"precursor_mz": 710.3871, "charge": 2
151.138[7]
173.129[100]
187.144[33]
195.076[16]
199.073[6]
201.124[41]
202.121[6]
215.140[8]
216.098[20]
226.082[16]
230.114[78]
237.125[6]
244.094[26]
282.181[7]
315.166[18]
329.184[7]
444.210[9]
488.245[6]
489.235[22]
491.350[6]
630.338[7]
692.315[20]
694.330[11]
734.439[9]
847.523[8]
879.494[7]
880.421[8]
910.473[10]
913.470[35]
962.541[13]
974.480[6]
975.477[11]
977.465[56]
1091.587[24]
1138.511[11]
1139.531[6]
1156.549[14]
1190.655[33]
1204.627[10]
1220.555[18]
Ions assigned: b2 = 230.11, y10 = 1190.66, y9 = 1091.59, b10 = 1156.55, y8 = 962.54, y6 = 734.44, y7 = 847.52, b3 = 329.18, y1 = 151.14, b10-NH3 = 1139.53, a2 = 202.12, y4 = 491.35
Ranked matches:
- TQVEDLNENLLK[+4.0251] (99%)
Elemental formula: C60H98[2H]4N16O23 | Calculated monoisotopic mass: 1418.7555 Da | Cleavages seen: 8 of 11 | Protein: Centrosomal protein of 290 kDa (CEP290, O15078) | Protein positions: 1789-1800 | Order not fixed by the main ion series: T1-Q2, N7-E8, N9-L10

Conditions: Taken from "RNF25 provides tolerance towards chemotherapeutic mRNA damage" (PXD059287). The sample is from Homo sapiens. Experimental condition: strain: HAP1; material: cells; dose: 5 µM; time: 4 hours; extract: diGly (ubiquitin remnant) peptide enrichment. Digest: trypsin. Setup: Q Exactive Plus, HCD.